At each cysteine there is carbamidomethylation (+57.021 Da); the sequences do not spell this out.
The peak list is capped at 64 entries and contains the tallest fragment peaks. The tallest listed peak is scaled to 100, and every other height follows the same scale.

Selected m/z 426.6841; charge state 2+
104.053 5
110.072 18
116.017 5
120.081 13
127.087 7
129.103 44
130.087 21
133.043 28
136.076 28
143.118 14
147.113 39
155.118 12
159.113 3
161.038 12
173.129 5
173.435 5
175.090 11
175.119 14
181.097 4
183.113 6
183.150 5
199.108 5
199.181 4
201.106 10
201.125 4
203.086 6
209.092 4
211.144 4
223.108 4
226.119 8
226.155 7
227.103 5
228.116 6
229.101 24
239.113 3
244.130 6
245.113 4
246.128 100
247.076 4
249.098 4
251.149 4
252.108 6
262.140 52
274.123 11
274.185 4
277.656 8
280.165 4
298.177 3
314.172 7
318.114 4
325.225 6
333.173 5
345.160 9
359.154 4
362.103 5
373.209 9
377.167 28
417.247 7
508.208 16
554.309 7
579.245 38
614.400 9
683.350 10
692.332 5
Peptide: CLAMDDK (99%)
Molecular formula: C33H57N9O13S2 | Calculated monoisotopic mass: 851.3517 Da | Error: +2.3 ppm | Matched intensity: 57% | Backbone bonds with an ion: 6 of 6 | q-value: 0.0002 | Stretches of unproven order: none
Assigned peaks:
m/z 104.053: imm. M
m/z 129.103: y1-H2O
m/z 130.087: y1-NH3
m/z 133.043: a1
m/z 147.113: y1
m/z 175.090: int AM-CO
m/z 203.086: int AM
m/z 244.130: y2-H2O
m/z 245.113: y2-NH3
m/z 246.128: a2
m/z 247.076: int MD
m/z 262.140: y2
m/z 274.123: b2
m/z 318.114: int AMD
m/z 345.160: b3
m/z 359.154: y3-H2O
m/z 362.103: int MDD
m/z 377.167: y3
m/z 508.208: y4
m/z 579.245: y5
m/z 692.332: y6

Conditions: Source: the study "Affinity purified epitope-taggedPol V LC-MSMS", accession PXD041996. The sample was sourced from Arabidopsis thaliana. Sample details: strain: T87 cell line; material: cultured cells; genotype: stably expressing 3xFLAG-10xHis-NRPE1 and GFP; extract: anti-FLAG affinity purified Pol V complex; medium: JPL3 medium. Digestion was done with trypsin. Measured on Q Exactive (HCD).